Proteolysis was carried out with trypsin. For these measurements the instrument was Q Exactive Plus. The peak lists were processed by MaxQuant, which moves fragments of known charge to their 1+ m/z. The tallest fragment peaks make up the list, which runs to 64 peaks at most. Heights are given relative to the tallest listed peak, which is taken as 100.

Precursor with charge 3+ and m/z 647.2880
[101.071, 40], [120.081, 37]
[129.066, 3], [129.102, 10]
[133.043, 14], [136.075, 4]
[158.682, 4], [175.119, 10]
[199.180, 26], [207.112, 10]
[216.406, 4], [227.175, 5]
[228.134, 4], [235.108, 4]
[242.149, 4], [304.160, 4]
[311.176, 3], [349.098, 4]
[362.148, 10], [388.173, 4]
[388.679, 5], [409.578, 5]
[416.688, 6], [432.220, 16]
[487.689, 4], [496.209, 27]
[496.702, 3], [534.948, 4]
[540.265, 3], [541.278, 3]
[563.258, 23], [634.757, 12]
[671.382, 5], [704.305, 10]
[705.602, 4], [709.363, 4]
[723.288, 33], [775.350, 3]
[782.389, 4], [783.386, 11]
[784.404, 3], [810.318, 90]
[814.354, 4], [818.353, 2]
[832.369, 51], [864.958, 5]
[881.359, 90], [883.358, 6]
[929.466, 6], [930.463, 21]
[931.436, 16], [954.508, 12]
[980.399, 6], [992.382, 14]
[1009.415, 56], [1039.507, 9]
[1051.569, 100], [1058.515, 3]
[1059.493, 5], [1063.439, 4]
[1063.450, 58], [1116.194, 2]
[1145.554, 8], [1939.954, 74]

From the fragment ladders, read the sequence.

Precursor m/z = 647.2880, charge = 3+, neutral mass = 1938.842 Da.

Series: y; read from: C-terminus; start: water plus a proton (19.018):
y1 175.119: +156.101 = R
y2 304.160: +129.041 = E
y3 432.220: +128.060 = Q
y4 563.258: +131.038 = M
y5 723.288: +160.030 = C(+57.02)
y6 810.318: +87.030 = S
y7 881.359: +71.041 = A
y8 1009.415: +128.056 = Q
Last y -> MH+ (whole peptide): 930.43 = a gap of unknown composition

b series, N-terminal residue first, counted from a proton (1.007):
b2 227.175: +226.168 = a mass that would fit L/I + L/I
b 704.305: +477.130 = a gap of unknown composition
b 775.350: +71.045 = A
b 832.369: +57.019 = G
b 931.436: +99.067 = V
b 1059.493: +128.057 = Q

Partial sequence: [gap 226.168][gap 477.130]AGVQASC[Carbamidomethyl]MQER.

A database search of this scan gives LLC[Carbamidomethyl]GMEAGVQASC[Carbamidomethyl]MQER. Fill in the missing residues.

226.168 = LL (calculated 226.168)
477.130 = C[Carbamidomethyl]GME (calculated 477.135)
Whole peptide: calculated 1938.842 Da, measured 1938.842.

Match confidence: near certain
Interpreted peaks: 175.119 is y1, 304.160 is y2, 432.220 is y3, 563.258 is y4, 723.288 is y5, 362.148 is y5(2+), 810.318 is y6, 881.359 is y7, 1009.415 is y8, 227.175 is b2, 704.305 is b6, 775.350 is b7, 832.369 is b8, 931.436 is b9, 1059.493 is b10, 992.382 is y8-NH3, 496.209 is y8-H2O(2+), 496.702 is y8-NH3(2+), 814.354 is b8-H2O, 199.180 is a2, 129.066 is int(AG), 228.134 is int(VQ), 349.098 is int(C[Carbamidomethyl]GM), 101.071 is imm(Q), 133.043 is imm(C(cam))